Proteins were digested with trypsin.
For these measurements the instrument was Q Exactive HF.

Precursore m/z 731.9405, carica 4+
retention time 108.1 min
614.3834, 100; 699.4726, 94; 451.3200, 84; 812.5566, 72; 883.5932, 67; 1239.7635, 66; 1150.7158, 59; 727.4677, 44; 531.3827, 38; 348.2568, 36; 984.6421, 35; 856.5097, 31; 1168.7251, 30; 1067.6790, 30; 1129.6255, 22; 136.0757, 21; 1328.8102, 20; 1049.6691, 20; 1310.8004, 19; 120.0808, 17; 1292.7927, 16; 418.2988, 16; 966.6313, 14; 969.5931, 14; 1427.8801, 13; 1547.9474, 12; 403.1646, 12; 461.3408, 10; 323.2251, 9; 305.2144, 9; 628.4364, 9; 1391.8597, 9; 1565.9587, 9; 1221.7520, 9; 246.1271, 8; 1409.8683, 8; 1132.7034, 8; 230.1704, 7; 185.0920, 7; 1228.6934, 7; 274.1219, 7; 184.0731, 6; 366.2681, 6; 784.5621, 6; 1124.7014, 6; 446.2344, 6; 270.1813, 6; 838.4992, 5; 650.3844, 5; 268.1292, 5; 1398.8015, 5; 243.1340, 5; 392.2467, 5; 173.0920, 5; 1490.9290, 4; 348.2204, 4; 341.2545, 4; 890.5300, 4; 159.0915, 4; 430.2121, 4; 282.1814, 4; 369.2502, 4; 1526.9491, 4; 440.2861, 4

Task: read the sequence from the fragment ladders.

Converting the precursor at m/z 731.9405 (4+) to neutral mass gives 2923.733 Da.

In the y series, reading runs from the C-terminus and begins at water plus a proton (19.018):
y1 451.3200: +432.3022 = K(+304.21)
y2 614.3834: +163.0634 = Y
y3 727.4677: +113.0843 = L/I
y4 856.5097: +129.0420 = E
y5 969.5931: +113.0834 = L/I
y6 1129.6255: +160.0324 = C(+57.02)
y7 1228.6934: +99.0679 = V
y9 1398.8015: +170.1081 = a gap consistent with A + V, or G + L/I
End of the y ladder to MH+: 1525.94 = a stretch that the mass alone does not identify

Reading from the N-terminal end, the b series starts at a proton (1.007):
b1 418.2988: +417.2915 = L/I with the terminal +304.21
b2 531.3827: +113.0839 = L/I
b3 628.4364: +97.0537 = P
b4 699.4726: +71.0362 = A
b5 812.5566: +113.0840 = L/I
b6 883.5932: +71.0366 = A
b7 984.6421: +101.0489 = T
b ion 1328.8102: +344.1681 = a stretch that the mass alone does not identify
b ion 1427.8801: +99.0699 = V
b ion 1526.9491: +99.0690 = V

Result: [TMTpro]-LLPALAT<gap 344.1681>VV<gap 170.1081>VC[Carbamidomethyl]LELYK[TMTpro], incomplete where a mass is shown. Leu and Ile weigh the same, so both are written L.

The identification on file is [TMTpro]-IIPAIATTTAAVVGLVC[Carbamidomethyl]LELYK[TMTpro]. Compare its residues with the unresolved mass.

344.1681 = TTAA (calculated 344.170)
170.1081 = GL (calculated 170.106)
The peptide's calculated mass is 2923.732 Da.

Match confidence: 0.99
Peak identities:
Imm-Y: 136.0757
int(AT): 173.0920
int(LE): 243.1340
int(C[Carbamidomethyl]L-CO): 246.1271
int(AVV): 270.1813
int(C[Carbamidomethyl]L): 274.1219
int(IPA): 282.1814
cleaved tag: 305.2144
int(VVGL): 369.2502
int(C[Carbamidomethyl]LE): 403.1646
b1: 418.2988
int(GLVC[Carbamidomethyl]): 430.2121
y1: 451.3200
b2: 531.3827
y2: 614.3834
b3: 628.4364
b4: 699.4726
y3: 727.4677
a5: 784.5621
b5: 812.5566
y4-H2O: 838.4992
y4: 856.5097
b6: 883.5932
b7-H2O: 966.6313
y5: 969.5931
b7: 984.6421
b8-H2O: 1067.6790
y6: 1129.6255
b9-H2O: 1168.7251
y7: 1228.6934
b10-H2O: 1239.7635
b11-H2O: 1310.8004
b11: 1328.8102
y9: 1398.8015
b12-H2O: 1409.8683
b12: 1427.8801
b13: 1526.9491
b14-H2O: 1565.9587